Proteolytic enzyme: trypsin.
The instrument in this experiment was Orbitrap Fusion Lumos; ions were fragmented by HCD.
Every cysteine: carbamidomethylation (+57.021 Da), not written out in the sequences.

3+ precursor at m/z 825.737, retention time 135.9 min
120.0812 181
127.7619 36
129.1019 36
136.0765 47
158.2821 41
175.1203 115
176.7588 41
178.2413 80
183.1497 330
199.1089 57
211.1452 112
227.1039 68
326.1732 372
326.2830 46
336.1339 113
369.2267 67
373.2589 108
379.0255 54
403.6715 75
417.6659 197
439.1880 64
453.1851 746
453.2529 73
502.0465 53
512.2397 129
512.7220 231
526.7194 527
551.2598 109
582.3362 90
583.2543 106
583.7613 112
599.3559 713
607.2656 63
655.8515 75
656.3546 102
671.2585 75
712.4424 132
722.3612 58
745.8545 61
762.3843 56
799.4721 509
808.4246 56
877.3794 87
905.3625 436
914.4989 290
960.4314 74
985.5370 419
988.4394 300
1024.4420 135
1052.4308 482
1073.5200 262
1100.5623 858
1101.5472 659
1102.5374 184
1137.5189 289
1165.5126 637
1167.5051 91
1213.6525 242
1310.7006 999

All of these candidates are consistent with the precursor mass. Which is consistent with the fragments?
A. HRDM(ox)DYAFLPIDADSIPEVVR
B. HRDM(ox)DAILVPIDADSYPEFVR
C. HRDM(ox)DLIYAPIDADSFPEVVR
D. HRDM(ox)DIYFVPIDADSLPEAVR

A fits best. b and y ions matched in the spectrum: 20 for A, 3 for B, 5 for C and 3 for D.

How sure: 0.99
Peak labels:
  120.0812 immonium F
  136.0765 immonium Y
  175.1203 y1
  183.1497 internal LP-28
  199.1089 internal PE-28
  211.1452 internal LP
  227.1039 internal PE
  326.1732 internal PID
  336.1339 b5(2+)
  373.2589 y3
  417.6659 b6(2+)
  453.1851 b7(2+)
  512.2397 internal PIDAD
  526.7194 b8(2+)
  583.2543 b9(2+)
  583.7613 b9(2+) 13C
  599.3559 y5
  607.2656 b5-64
  655.8515 y12(2+)
  656.3546 y12(2+) 13C
  671.2585 b5
  712.4424 y6
  799.4721 y7
  905.3625 b7
  914.4989 y8
  985.5370 y9
  988.4394 b8-64
  1024.4420 a8
  1052.4308 b8
  1100.5623 y10
  1137.5189 a9
  1165.5126 b9
  1213.6525 y11
  1310.7006 y12